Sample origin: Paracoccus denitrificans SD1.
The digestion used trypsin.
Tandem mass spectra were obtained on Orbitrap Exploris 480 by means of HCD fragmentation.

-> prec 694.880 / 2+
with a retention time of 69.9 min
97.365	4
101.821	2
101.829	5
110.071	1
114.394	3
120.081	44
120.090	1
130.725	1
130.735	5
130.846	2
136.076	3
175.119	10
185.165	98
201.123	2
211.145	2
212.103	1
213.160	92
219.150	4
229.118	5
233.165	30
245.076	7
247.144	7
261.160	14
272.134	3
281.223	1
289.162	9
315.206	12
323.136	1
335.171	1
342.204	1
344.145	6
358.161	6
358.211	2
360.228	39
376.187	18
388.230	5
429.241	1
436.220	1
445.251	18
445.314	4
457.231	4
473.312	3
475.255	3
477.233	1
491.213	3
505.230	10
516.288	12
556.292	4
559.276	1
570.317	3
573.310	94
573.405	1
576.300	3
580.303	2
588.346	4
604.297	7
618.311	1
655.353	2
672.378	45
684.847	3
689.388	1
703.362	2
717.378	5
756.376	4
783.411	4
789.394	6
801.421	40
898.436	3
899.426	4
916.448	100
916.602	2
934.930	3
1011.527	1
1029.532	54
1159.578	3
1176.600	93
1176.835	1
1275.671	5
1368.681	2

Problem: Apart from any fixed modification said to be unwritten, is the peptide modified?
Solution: No modification to report.

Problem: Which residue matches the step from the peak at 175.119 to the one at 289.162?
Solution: A gap of 114.043 fits asparagine (N), residue mass 114.043.

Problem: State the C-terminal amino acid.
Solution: R (arginine).

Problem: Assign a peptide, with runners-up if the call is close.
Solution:
  IVFLDEVGAGVNR [firm]

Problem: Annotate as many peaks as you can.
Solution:
916.45  y9+
185.17  a2+
573.31  y6+
1176.60  y11+
213.16  b2+
1029.53  y10+
672.38  y7+
120.08  imm. F
801.42  y8+
360.23  b3+
233.17  internal FL-CO
376.19  internal FLD
445.25  y4+
261.16  internal FL
516.29  y5+
175.12  y1+
505.23  internal FLDE
289.16  y2+
247.14  internal VF
245.08  internal DE
358.16  internal LDE
344.15  internal DEV
717.38  b6+
1275.67  y12+
229.12  internal LD
388.23  y3+
783.41  y8-H2O+
457.23  internal LDEV
219.15  internal VF-CO
445.31  a4+
899.43  y9-NH3+
475.26  internal VFLD
473.31  b4+
898.44  y9-H2O+
1159.58  y11-NH3+
272.13  y2-NH3+
655.35  y7-NH3+
201.12  internal LD-CO
1011.53  y10-H2O+
689.39  a6+

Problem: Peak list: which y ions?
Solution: y1, y2, y3, y4, y5, y6, y7, y8, y9, y10, y11 and y12.

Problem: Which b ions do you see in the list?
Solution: b2, b3, b4 and b6.

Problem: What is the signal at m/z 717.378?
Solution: The signal at m/z 717.378 corresponds to b6+, namely the first 6 residues (IVFLDE), charge 1+.